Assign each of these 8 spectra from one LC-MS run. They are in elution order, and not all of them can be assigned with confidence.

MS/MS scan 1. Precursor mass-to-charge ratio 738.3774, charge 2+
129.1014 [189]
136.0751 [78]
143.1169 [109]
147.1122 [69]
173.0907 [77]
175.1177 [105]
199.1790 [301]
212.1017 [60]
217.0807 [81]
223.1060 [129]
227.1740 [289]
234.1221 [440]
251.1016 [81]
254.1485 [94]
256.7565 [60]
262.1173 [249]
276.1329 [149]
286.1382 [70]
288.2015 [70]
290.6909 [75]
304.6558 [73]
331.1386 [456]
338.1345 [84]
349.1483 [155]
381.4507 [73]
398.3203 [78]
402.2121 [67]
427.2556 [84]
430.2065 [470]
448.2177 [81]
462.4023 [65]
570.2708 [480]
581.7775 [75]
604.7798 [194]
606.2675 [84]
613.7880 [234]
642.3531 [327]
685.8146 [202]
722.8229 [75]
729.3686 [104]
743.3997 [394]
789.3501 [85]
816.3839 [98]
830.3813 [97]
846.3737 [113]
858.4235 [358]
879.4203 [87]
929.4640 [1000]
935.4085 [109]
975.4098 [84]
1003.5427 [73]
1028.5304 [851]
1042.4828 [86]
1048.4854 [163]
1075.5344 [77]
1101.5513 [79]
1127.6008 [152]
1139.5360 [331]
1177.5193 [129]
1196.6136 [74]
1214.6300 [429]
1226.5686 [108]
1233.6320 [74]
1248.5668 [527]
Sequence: [Carbamidomethyl]-GFSVVADTPELQR
Posterior probability: 55%
Assigned peaks:
129.1014 [189] <none>
136.0751 [78] <none>
143.1169 [109] <none>
147.1122 [69] <none>
173.0907 [77] <none>
175.1177 [105] <y1>
199.1790 [301] <none>
212.1017 [60] <none>
217.0807 [81] <internal DT>
223.1060 [129] <none>
227.1740 [289] <none>
234.1221 [440] <a2>
251.1016 [81] <none>
254.1485 [94] <none>
256.7565 [60] <none>
262.1173 [249] <b2>
276.1329 [149] <none>
286.1382 [70] <internal VAD>
288.2015 [70] <none>
290.6909 [75] <none>
304.6558 [73] <none>
331.1386 [456] <b3-H2O>
338.1345 [84] <none>
349.1483 [155] <b3>
381.4507 [73] <none>
398.3203 [78] <none>
402.2121 [67] <none>
427.2556 [84] <none>
430.2065 [470] <b4-H2O>
448.2177 [81] <b4>
462.4023 [65] <none>
570.2708 [480] <none>
581.7775 [75] <none>
604.7798 [194] <none>
606.2675 [84] <none>
613.7880 [234] <none>
642.3531 [327] <y5>
685.8146 [202] <none>
722.8229 [75] <none>
729.3686 [104] <precursor-H2O^2>
743.3997 [394] <y6>
789.3501 [85] <none>
816.3839 [98] <b8-H2O>
830.3813 [97] <none>
846.3737 [113] <none>
858.4235 [358] <y7>
879.4203 [87] <none>
929.4640 [1000] <y8>
935.4085 [109] <none>
975.4098 [84] <none>
1003.5427 [73] <none>
1028.5304 [851] <y9>
1042.4828 [86] <b10-H2O>
1048.4854 [163] <none>
1075.5344 [77] <none>
1101.5513 [79] <none>
1127.6008 [152] <y10>
1139.5360 [331] <none>
1177.5193 [129] <none>
1196.6136 [74] <y11-H2O>
1214.6300 [429] <y11>
1226.5686 [108] <none>
1233.6320 [74] <none>
1248.5668 [527] <none>

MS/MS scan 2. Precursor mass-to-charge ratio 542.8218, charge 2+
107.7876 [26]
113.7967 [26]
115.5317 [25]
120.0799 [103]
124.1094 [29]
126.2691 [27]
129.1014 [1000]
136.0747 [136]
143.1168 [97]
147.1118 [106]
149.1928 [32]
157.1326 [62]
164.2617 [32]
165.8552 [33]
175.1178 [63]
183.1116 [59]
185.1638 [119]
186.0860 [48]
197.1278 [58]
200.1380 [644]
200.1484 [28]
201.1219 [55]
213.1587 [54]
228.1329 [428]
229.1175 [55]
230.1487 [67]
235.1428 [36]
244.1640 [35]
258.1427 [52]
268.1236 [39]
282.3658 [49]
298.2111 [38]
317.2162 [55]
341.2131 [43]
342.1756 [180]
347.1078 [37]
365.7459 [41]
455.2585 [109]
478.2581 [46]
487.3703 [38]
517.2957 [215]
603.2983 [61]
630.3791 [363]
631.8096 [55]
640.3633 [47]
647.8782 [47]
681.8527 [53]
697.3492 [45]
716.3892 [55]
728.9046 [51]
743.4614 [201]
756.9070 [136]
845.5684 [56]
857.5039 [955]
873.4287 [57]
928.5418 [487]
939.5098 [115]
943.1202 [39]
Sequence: [Carbamidomethyl]-VANIIAEVAK
Posterior probability: 80%
Assigned peaks:
107.7876 [26] <none>
113.7967 [26] <none>
115.5317 [25] <none>
120.0799 [103] <none>
124.1094 [29] <none>
126.2691 [27] <none>
129.1014 [1000] <a1>
136.0747 [136] <none>
143.1168 [97] <none>
147.1118 [106] <y1>
149.1928 [32] <none>
157.1326 [62] <none>
164.2617 [32] <none>
165.8552 [33] <none>
175.1178 [63] <none>
183.1116 [59] <none>
185.1638 [119] <none>
186.0860 [48] <internal AN>
197.1278 [58] <none>
200.1380 [644] <a2>
200.1484 [28] <none>
201.1219 [55] <y2-NH3>
213.1587 [54] <none>
228.1329 [428] <b2>
229.1175 [55] <internal EV>
230.1487 [67] <none>
235.1428 [36] <none>
244.1640 [35] <none>
258.1427 [52] <none>
268.1236 [39] <none>
282.3658 [49] <none>
298.2111 [38] <internal IIA>
317.2162 [55] <y3>
341.2131 [43] <none>
342.1756 [180] <b3>
347.1078 [37] <none>
365.7459 [41] <none>
455.2585 [109] <b4>
478.2581 [46] <none>
487.3703 [38] <none>
517.2957 [215] <y5>
603.2983 [61] <none>
630.3791 [363] <y6>
631.8096 [55] <none>
640.3633 [47] <none>
647.8782 [47] <none>
681.8527 [53] <none>
697.3492 [45] <none>
716.3892 [55] <none>
728.9046 [51] <none>
743.4614 [201] <y7>
756.9070 [136] <none>
845.5684 [56] <none>
857.5039 [955] <y8>
873.4287 [57] <none>
928.5418 [487] <y9>
939.5098 [115] <none>
943.1202 [39] <none>

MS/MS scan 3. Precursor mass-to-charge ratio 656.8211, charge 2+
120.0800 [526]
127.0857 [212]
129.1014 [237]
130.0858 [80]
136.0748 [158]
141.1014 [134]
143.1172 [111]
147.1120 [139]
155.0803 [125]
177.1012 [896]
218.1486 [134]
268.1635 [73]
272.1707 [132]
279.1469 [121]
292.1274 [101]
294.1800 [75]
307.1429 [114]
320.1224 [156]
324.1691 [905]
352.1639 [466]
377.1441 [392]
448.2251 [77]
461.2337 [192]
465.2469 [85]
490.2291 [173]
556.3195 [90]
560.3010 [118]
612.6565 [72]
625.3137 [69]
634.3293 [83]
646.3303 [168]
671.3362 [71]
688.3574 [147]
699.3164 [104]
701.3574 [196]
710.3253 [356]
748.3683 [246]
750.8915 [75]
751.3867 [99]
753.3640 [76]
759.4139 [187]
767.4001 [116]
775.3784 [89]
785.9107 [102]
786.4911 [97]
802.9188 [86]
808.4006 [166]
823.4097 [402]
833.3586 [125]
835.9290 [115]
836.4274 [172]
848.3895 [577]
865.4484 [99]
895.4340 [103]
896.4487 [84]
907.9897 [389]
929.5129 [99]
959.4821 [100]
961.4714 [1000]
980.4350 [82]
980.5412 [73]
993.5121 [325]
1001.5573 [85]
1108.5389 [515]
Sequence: [Carbamidomethyl]-FDGILGM[Oxidation]AYPR
Posterior probability: 75%
Assigned peaks:
120.0800 [526] <immonium F>
127.0857 [212] <none>
129.1014 [237] <none>
130.0858 [80] <none>
136.0748 [158] <immonium Y>
141.1014 [134] <none>
143.1172 [111] <none>
147.1120 [139] <none>
155.0803 [125] <none>
177.1012 [896] <a1>
218.1486 [134] <none>
268.1635 [73] <none>
272.1707 [132] <y2>
279.1469 [121] <none>
292.1274 [101] <a2>
294.1800 [75] <none>
307.1429 [114] <none>
320.1224 [156] <b2>
324.1691 [905] <none>
352.1639 [466] <none>
377.1441 [392] <b3>
448.2251 [77] <none>
461.2337 [192] <none>
465.2469 [85] <none>
490.2291 [173] <b4>
556.3195 [90] <none>
560.3010 [118] <none>
612.6565 [72] <none>
625.3137 [69] <none>
634.3293 [83] <none>
646.3303 [168] <y6-CH4SO>
671.3362 [71] <none>
688.3574 [147] <none>
699.3164 [104] <none>
701.3574 [196] <none>
710.3253 [356] <y6>
748.3683 [246] <none>
750.8915 [75] <none>
751.3867 [99] <none>
753.3640 [76] <none>
759.4139 [187] <y7-CH4SO>
767.4001 [116] <none>
775.3784 [89] <none>
785.9107 [102] <none>
786.4911 [97] <none>
802.9188 [86] <none>
808.4006 [166] <none>
823.4097 [402] <y7>
833.3586 [125] <none>
835.9290 [115] <none>
836.4274 [172] <none>
848.3895 [577] <none>
865.4484 [99] <none>
895.4340 [103] <none>
896.4487 [84] <none>
907.9897 [389] <none>
929.5129 [99] <y9-CH4SO>
959.4821 [100] <none>
961.4714 [1000] <none>
980.4350 [82] <none>
980.5412 [73] <none>
993.5121 [325] <y9>
1001.5573 [85] <none>
1108.5389 [515] <y10>

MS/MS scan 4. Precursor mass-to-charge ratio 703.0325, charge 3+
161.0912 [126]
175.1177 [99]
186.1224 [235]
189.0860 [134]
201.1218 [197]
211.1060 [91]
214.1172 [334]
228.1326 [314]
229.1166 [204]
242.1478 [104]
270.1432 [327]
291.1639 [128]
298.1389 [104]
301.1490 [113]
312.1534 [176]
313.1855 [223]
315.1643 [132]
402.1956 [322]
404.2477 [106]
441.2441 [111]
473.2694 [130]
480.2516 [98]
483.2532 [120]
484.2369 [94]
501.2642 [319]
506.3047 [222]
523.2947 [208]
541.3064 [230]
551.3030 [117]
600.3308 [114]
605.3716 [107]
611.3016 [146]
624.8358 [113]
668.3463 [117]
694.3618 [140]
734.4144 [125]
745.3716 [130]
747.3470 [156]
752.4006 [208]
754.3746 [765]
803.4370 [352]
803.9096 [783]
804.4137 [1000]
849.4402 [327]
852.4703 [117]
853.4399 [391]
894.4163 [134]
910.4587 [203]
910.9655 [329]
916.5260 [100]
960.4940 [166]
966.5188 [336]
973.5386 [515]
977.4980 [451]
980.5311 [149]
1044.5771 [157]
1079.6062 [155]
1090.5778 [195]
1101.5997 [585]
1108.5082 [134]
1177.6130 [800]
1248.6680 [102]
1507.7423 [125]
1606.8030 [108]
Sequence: unknown

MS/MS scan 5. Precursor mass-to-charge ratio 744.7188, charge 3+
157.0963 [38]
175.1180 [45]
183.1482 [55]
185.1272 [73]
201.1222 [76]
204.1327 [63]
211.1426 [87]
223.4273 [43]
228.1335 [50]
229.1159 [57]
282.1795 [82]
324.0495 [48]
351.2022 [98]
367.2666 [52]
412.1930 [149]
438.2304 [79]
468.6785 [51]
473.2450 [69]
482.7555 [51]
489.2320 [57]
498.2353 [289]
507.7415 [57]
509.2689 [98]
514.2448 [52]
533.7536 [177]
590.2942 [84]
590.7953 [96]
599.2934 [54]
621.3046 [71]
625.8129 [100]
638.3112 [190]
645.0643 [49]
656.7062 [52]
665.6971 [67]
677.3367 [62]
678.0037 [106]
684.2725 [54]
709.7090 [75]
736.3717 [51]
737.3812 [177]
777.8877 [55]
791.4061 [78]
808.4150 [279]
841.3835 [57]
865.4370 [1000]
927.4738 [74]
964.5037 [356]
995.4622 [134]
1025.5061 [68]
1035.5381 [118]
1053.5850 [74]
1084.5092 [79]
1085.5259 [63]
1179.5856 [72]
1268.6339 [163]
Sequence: not identified

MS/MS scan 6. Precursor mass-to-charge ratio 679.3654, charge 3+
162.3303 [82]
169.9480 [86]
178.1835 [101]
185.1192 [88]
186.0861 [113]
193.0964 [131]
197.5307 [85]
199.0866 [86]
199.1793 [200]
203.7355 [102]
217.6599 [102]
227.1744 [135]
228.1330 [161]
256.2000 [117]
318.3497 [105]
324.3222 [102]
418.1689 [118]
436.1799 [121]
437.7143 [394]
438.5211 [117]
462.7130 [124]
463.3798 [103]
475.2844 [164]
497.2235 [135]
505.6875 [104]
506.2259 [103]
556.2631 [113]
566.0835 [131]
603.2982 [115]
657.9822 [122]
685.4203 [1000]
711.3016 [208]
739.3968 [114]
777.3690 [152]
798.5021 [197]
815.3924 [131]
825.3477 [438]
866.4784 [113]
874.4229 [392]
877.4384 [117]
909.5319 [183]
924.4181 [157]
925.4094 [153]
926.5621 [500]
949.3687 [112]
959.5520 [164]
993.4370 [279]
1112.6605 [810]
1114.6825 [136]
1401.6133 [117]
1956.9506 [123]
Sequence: [Carbamidomethyl]-YGGTFQNVSVQLPITLNK
Posterior probability: 35%
Assigned peaks:
162.3303 [82] <none>
169.9480 [86] <none>
178.1835 [101] <none>
185.1192 [88] <none>
186.0861 [113] <none>
193.0964 [131] <a1>
197.5307 [85] <none>
199.0866 [86] <none>
199.1793 [200] <none>
203.7355 [102] <none>
217.6599 [102] <none>
227.1744 [135] <none>
228.1330 [161] <internal VQ>
256.2000 [117] <none>
318.3497 [105] <none>
324.3222 [102] <none>
418.1689 [118] <b4-H2O>
436.1799 [121] <b4>
437.7143 [394] <none>
438.5211 [117] <none>
462.7130 [124] <none>
463.3798 [103] <none>
475.2844 [164] <y4>
497.2235 [135] <none>
505.6875 [104] <none>
506.2259 [103] <none>
556.2631 [113] <none>
566.0835 [131] <none>
603.2982 [115] <none>
657.9822 [122] <none>
685.4203 [1000] <y6>
711.3016 [208] <b6>
739.3968 [114] <none>
777.3690 [152] <none>
798.5021 [197] <y7>
815.3924 [131] <none>
825.3477 [438] <b7>
866.4784 [113] <none>
874.4229 [392] <none>
877.4384 [117] <none>
909.5319 [183] <y8-NH3>
924.4181 [157] <b8>
925.4094 [153] <none>
926.5621 [500] <y8>
949.3687 [112] <none>
959.5520 [164] <none>
993.4370 [279] <b9-H2O>
1112.6605 [810] <y10>
1114.6825 [136] <none>
1401.6133 [117] <none>
1956.9506 [123] <none>

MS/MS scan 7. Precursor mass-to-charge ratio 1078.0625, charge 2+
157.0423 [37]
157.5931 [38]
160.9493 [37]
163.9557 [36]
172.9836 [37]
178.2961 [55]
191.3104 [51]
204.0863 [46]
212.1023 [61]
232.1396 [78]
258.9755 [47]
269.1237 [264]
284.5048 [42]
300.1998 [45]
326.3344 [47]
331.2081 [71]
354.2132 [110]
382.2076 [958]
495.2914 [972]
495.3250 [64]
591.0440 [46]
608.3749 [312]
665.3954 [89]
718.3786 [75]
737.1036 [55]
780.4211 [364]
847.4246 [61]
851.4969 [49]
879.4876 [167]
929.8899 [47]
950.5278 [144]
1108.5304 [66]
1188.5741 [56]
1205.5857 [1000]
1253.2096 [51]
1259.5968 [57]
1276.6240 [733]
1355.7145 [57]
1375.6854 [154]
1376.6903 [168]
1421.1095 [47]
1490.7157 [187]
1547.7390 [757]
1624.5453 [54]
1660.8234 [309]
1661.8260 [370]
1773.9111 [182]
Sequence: [Carbamidomethyl]-PGGLLLGDVAPNFEANTTVGR
Posterior probability: 75%
Assigned peaks:
157.0423 [37] <none>
157.5931 [38] <none>
160.9493 [37] <none>
163.9557 [36] <none>
172.9836 [37] <none>
178.2961 [55] <none>
191.3104 [51] <none>
204.0863 [46] <none>
212.1023 [61] <b2>
232.1396 [78] <y2>
258.9755 [47] <none>
269.1237 [264] <b3>
284.5048 [42] <none>
300.1998 [45] <none>
326.3344 [47] <none>
331.2081 [71] <y3>
354.2132 [110] <a4>
382.2076 [958] <b4>
495.2914 [972] <b5>
495.3250 [64] <none>
591.0440 [46] <none>
608.3749 [312] <b6>
665.3954 [89] <b7>
718.3786 [75] <y7>
737.1036 [55] <none>
780.4211 [364] <b8>
847.4246 [61] <y8>
851.4969 [49] <a9>
879.4876 [167] <b9>
929.8899 [47] <none>
950.5278 [144] <b10>
1108.5304 [66] <y10>
1188.5741 [56] <none>
1205.5857 [1000] <y11>
1253.2096 [51] <none>
1259.5968 [57] <y12-NH3>
1276.6240 [733] <y12>
1355.7145 [57] <none>
1375.6854 [154] <y13>
1376.6903 [168] <y13 iso1>
1421.1095 [47] <none>
1490.7157 [187] <y14>
1547.7390 [757] <y15>
1624.5453 [54] <none>
1660.8234 [309] <y16>
1661.8260 [370] <y16 iso1>
1773.9111 [182] <y17>

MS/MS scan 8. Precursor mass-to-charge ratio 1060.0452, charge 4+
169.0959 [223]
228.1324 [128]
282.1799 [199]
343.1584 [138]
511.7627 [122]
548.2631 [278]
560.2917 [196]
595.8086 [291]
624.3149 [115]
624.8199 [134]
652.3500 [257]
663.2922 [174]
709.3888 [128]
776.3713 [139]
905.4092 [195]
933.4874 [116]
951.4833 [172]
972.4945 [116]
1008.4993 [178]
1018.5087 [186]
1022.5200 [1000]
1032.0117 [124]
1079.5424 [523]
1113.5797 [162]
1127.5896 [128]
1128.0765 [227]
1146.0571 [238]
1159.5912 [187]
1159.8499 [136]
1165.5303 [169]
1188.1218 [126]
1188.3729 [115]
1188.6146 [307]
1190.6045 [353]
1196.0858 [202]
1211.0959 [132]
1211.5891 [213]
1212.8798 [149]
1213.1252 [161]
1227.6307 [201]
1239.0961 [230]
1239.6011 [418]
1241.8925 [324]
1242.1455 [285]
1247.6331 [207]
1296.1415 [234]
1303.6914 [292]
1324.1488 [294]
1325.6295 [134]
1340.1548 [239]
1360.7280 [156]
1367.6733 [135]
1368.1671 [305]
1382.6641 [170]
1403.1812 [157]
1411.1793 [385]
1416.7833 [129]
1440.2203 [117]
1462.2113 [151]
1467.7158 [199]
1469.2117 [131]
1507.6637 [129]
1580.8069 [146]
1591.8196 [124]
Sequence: AVDHINSTIAPALISSGLSVVEQEK[Carbamidomethyl]LDNLM[Oxidation]LELDGTENK
Posterior probability: 15%
Lower-ranked matches: AVDHINSTIAPALISSGLSVVEQE[Carbamidomethyl]KLDNLM[Oxidation]LELDGTENK, 10%; AVDHINSTIAPALISSGLSVVE[Carbamidomethyl]QEKLDNLM[Oxidation]LELDGTENK, 10%
Same sequence; the site is what is uncertain.
Assigned peaks (best match):
169.0959 [223] <internal AP>
228.1324 [128] <internal IN>
282.1799 [199] <internal IAP>
343.1584 [138] <internal LDN>
511.7627 [122] <b10^2>
548.2631 [278] <y5>
560.2917 [196] <b11^2>
595.8086 [291] <b12^2>
624.3149 [115] <none>
624.8199 [134] <none>
652.3500 [257] <b13^2>
663.2922 [174] <y6>
709.3888 [128] <none>
776.3713 [139] <y7>
905.4092 [195] <y8>
933.4874 [116] <b9-H2O>
951.4833 [172] <b9>
972.4945 [116] <none>
1008.4993 [178] <none>
1018.5087 [186] <y9>
1022.5200 [1000] <b10>
1032.0117 [124] <y17^2>
1079.5424 [523] <none>
1113.5797 [162] <none>
1127.5896 [128] <none>
1128.0765 [227] <none>
1146.0571 [238] <y19^2>
1159.5912 [187] <none>
1159.8499 [136] <none>
1165.5303 [169] <y10>
1188.1218 [126] <none>
1188.3729 [115] <none>
1188.6146 [307] <none>
1190.6045 [353] <b12>
1196.0858 [202] <none>
1211.0959 [132] <none>
1211.5891 [213] <none>
1212.8798 [149] <none>
1213.1252 [161] <none>
1227.6307 [201] <none>
1239.0961 [230] <y21^2>
1239.6011 [418] <y21^2 iso1>
1241.8925 [324] <none>
1242.1455 [285] <none>
1247.6331 [207] <none>
1296.1415 [234] <none>
1303.6914 [292] <b13>
1324.1488 [294] <y23^2>
1325.6295 [134] <none>
1340.1548 [239] <none>
1360.7280 [156] <none>
1367.6733 [135] <y24^2>
1368.1671 [305] <y24^2 iso1>
1382.6641 [170] <none>
1403.1812 [157] <none>
1411.1793 [385] <y25^2>
1416.7833 [129] <b14>
1440.2203 [117] <none>
1462.2113 [151] <none>
1467.7158 [199] <y26^2>
1469.2117 [131] <none>
1507.6637 [129] <y13>
1580.8069 [146] <none>
1591.8196 [124] <none>

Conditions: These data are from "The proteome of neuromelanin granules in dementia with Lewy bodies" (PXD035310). The analysed material came from Homo sapiens. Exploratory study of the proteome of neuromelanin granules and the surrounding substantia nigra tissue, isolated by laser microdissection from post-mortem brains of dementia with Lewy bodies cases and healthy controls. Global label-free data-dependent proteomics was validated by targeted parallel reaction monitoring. For digestion, trypsin was used. Instrument: Orbitrap Fusion Lumos (fragmentation by HCD).